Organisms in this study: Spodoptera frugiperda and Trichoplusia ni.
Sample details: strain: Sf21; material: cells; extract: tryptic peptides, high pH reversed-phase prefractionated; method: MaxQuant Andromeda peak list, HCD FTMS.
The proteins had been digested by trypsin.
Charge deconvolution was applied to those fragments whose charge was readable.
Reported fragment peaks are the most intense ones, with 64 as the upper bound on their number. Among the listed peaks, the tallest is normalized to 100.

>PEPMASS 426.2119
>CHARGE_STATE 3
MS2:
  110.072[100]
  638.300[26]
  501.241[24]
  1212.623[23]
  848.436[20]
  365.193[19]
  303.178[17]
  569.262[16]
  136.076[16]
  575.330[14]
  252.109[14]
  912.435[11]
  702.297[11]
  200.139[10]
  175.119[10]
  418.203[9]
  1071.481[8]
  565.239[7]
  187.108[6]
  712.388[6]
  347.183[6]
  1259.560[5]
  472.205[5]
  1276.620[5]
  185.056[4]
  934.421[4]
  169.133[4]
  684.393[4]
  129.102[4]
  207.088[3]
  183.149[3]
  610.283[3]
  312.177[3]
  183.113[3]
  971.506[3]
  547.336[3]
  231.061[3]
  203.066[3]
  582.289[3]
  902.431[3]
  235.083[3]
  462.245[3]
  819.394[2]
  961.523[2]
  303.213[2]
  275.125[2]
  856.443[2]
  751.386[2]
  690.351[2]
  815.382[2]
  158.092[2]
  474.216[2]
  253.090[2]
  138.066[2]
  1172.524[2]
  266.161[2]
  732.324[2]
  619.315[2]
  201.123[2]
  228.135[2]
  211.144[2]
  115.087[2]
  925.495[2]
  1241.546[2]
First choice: HNIPLHM[Oxidation]DGAR, low or HNLPIHM[Oxidation]DGAR, low
Measured neutral mass: 1275.614 Da
Fragment ions (best match):
* 110.072 = imm(H)
* 158.092 = y(1)-NH3
* 175.119 = y(1)
* 183.149 = internal IP-CO
* 200.139 = internal NI-CO
* 211.144 = internal IP
* 228.135 = internal NI
* 235.083 = b(2)-NH3
* 252.109 = b(2)
* 303.178 = y(3)
* 347.183 = b(3)-H2O
* 365.193 = b(3)
* 418.203 = y(4)
* 462.245 = b(4)
* 501.241 = y(5)-CH4SO
* 547.336 = a(5)
* 565.239 = y(5)
* 575.330 = b(5)
* 638.300 = y(6)-CH4SO
* 684.393 = a(6)
* 702.297 = y(6)
* 712.388 = b(6)
* 751.386 = y(7)-CH4SO
* 815.382 = y(7)
* 848.436 = y(8)-CH4SO
* 912.435 = y(8)
* 961.523 = y(9)-CH4SO
* 1276.620 = p